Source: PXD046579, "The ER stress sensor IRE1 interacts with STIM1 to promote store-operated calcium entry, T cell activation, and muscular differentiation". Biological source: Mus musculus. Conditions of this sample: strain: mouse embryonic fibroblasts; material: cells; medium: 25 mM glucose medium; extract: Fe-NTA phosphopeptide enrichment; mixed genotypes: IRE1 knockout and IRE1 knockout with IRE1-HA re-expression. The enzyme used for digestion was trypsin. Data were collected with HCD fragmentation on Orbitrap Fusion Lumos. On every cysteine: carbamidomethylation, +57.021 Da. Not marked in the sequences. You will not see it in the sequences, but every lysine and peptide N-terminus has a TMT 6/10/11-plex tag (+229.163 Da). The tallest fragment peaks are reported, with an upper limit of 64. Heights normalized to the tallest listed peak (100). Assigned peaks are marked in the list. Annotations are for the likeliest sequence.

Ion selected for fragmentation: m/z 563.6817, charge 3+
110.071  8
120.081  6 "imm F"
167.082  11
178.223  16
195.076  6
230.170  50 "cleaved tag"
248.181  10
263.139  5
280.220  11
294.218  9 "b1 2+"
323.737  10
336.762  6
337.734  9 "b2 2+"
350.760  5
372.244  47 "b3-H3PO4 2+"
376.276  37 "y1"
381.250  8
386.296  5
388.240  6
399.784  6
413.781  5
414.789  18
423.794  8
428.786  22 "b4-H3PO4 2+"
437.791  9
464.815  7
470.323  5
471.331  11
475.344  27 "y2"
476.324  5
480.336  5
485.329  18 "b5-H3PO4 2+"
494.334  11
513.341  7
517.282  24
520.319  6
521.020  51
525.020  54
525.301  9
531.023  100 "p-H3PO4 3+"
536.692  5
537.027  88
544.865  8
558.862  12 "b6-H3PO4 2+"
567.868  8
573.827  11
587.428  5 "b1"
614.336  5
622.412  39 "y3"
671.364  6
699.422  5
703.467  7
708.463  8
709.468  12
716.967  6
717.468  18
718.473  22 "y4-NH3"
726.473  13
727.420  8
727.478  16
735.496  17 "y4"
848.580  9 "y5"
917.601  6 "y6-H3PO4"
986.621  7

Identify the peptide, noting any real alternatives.
KSS(ph)LLFVK
Match probability: 98%

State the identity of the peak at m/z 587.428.
m/z 587.428 = b1; the first residue (K), charge 1+.